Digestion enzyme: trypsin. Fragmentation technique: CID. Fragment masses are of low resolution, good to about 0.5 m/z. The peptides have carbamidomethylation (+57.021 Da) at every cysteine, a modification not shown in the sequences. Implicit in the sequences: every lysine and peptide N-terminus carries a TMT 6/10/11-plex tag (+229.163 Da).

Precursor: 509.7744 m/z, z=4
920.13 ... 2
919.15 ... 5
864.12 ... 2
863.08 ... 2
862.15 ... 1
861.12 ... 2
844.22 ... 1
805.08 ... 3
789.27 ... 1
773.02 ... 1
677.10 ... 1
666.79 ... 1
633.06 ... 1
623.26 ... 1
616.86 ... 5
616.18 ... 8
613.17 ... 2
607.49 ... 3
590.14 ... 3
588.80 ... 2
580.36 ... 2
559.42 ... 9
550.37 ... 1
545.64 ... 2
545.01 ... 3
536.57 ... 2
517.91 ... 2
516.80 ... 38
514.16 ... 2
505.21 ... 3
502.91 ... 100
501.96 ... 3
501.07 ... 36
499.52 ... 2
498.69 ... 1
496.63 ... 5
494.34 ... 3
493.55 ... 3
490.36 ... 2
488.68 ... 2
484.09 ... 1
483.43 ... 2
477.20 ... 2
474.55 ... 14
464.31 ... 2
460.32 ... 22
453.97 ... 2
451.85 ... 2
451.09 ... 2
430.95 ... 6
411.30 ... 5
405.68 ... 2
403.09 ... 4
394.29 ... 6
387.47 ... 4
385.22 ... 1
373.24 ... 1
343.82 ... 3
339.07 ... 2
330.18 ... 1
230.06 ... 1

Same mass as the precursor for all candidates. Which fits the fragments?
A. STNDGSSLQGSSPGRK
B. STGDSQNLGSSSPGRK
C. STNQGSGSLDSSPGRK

B, STGDSQNLGSSSPGRK.

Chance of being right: 99%
Fragment annotation: {"b7(2+)": 460.32, "y7(2+)": 474.55, "y8(2+)": 502.91, "b8(2+)": 516.80, "b9(2+)": 545.01, "y9(2+)": 559.42, "b10(2+)": 588.80, "b4": 590.14, "y10(2+)": 616.18, "b6": 805.08, "b7": 919.15, "b7+i": 920.13}